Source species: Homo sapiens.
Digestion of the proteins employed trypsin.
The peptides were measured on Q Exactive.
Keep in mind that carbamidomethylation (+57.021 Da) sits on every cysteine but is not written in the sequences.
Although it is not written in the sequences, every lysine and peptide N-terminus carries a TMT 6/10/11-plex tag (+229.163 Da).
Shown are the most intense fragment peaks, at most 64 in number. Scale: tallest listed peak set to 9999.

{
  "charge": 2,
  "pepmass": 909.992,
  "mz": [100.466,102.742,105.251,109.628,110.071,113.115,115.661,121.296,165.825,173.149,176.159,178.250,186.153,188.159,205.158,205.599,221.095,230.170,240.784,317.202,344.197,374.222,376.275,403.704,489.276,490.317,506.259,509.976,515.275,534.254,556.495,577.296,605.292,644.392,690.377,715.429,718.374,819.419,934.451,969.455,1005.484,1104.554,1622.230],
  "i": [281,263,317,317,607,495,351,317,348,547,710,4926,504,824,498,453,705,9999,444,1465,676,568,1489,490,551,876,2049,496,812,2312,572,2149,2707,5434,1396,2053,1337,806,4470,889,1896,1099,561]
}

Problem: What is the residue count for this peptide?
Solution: A total of 14 residues.

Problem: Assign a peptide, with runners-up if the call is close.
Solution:
1. SGCALTDAVAPGNK: 0.99

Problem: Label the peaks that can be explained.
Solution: 230.170 = cleaved tag, 317.202 = b1, 374.222 = b2, 376.275 = y1, 490.317 = y2, 506.259 = a3, 534.254 = b3, 577.296 = a4, 605.292 = b4, 644.392 = y4, 690.377 = a5, 715.429 = y5, 718.374 = b5, 819.419 = b6, 934.451 = b7, 1005.484 = b8, 1104.554 = b9

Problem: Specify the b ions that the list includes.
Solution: b1, b2, b3, b4, b5, b6, b7, b8 and b9.

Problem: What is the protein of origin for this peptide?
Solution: Ribosome quality control complex subunit TCF25 (TCF25, Q9BQ70), residues 81 to 94.